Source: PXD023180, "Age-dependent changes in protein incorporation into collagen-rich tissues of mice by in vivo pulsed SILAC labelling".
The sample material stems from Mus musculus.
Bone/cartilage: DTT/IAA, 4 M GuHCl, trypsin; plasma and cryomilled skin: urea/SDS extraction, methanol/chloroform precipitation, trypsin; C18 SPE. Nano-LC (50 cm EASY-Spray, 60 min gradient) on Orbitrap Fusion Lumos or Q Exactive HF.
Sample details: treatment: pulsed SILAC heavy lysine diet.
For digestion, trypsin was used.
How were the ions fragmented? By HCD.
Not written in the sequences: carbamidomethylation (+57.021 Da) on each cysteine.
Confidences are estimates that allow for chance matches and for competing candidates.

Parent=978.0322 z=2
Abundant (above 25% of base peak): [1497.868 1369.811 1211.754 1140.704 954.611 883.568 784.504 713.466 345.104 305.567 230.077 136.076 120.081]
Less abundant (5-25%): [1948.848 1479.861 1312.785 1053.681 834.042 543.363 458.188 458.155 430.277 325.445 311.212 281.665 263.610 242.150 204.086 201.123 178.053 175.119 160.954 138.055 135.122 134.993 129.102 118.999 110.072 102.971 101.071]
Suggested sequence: NDDIQGTASVAVAGLLAALR, 80%; else NDDIQGTASVAVAGILAALR, 20%
I/L variants: identical fragment masses.
Precursor neutral mass: 1954.050 Da
Peak identities, taking the likeliest candidate:
345.104 b3
230.077 b2
954.611 y10
1369.811 y15
1497.868 y16
1140.704 y12
784.504 y8
1211.754 y13
883.568 y9
713.466 y7
458.188 b4
1053.681 y11
430.277 y4
1312.785 y14
1479.861 y16-H2O
543.363 y5
175.119 y1
101.071 imm(Q)
242.150 int. IQ